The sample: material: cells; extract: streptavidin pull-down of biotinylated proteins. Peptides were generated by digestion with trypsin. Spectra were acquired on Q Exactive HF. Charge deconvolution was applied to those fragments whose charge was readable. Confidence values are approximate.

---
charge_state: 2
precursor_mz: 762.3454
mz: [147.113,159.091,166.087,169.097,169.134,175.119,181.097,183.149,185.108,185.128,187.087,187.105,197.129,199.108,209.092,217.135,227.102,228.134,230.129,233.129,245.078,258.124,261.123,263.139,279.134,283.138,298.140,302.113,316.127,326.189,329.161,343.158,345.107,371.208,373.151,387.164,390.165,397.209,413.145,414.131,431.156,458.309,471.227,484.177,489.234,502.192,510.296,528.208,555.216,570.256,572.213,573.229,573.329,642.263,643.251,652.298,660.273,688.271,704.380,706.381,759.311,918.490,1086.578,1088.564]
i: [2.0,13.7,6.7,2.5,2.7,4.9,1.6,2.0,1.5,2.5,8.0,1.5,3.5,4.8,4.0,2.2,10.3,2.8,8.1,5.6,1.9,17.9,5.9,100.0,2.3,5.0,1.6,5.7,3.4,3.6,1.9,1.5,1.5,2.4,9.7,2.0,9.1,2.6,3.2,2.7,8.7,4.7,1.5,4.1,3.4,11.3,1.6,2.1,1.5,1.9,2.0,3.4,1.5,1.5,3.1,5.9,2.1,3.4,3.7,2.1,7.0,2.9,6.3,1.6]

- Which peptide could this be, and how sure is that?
  1. AWEDWAIYPEPF: almost certain

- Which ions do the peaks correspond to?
  159.091 [immonium W]; 166.087 [y1]; 185.128 [int(AI)]; 199.108 [int(PE-CO)]; 209.092 [int(PE-H2O)]; 227.102 [int(PE)]; 230.129 [a2]; 233.129 [int(YP-CO)]; 245.078 [int(ED)]; 258.124 [b2]; 261.123 [int(YP)]; 263.139 [y2]; 302.113 [int(DW)]; 316.127 [int(WE)]; 371.208 [int(WAI)]; 373.151 [int(DWA)]; 387.164 [b3]; 390.165 [int(YPE)]; 413.145 [int(WED-H2O)]; 431.156 [int(WED)]; 471.227 [y4-H2O]; 484.177 [b4-H2O]; 489.234 [y4]; 502.192 [b4]; 652.298 [y5]; 660.273 [a5]; 688.271 [b5]; 759.311 [b6]

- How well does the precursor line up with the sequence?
  The error is -0.4 ppm relative to the theoretical m/z of 762.3457.

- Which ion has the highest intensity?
  m/z 263.139 represents y2, namely the last 2 residues (PF), charge 1+.

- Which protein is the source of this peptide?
  U2 snRNP-associated SURP motif-containing protein (U2SURP, O15042), residues 656 to 667.

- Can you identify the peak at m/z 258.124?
  You are looking at b2 at m/z 258.124, which corresponds to the first 2 residues (AW), charge 1+.